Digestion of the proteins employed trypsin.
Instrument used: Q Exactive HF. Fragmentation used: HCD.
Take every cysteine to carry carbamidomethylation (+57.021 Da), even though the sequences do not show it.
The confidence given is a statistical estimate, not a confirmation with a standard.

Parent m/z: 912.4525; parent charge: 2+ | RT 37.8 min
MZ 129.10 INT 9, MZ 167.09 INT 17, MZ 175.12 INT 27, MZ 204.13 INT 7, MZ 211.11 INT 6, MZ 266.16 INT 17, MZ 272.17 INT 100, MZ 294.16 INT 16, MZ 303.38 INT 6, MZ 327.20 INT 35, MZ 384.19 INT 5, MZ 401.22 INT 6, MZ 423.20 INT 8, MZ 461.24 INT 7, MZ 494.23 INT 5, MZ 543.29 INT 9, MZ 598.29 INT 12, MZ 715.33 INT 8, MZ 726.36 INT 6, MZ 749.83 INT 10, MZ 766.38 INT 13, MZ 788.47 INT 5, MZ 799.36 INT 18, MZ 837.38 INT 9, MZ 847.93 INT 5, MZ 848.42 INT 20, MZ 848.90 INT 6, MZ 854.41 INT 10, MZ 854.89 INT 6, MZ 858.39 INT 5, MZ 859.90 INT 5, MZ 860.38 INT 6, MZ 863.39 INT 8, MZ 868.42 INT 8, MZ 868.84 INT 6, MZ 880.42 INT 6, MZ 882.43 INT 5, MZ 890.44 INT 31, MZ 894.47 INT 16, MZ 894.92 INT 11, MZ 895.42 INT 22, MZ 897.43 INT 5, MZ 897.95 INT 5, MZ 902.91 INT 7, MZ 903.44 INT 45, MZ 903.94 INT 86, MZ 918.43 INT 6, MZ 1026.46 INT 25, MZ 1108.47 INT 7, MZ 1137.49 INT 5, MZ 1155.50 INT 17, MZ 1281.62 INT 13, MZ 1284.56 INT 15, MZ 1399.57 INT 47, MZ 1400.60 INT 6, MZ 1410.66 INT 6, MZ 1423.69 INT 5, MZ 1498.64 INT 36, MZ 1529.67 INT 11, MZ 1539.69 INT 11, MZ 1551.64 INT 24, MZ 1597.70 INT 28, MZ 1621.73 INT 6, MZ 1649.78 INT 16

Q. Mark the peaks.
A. y1 +R (175.12), y3 +PE (401.22), y8 (918.43), y11 +SYL (1281.62), y12 +E (1410.66), y13 +E (1539.69), b4 (543.29), b12 (1423.69), b14 +PE (1649.78), y3-NH3 (384.19), precursor-H2O^2 (903.44), precursor-NH3^2 (903.94)

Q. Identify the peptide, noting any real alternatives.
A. KREESYLSNSQTPER - confident

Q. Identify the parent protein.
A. HAUS augmin-like complex subunit 6 (HAUS6, Q7Z4H7), residues 847 to 861.

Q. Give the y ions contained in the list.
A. y1, y3, y8, y11, y12 and y13.

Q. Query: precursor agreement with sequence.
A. The calculated value is m/z 912.4478, and the resulting error is +5.2 ppm.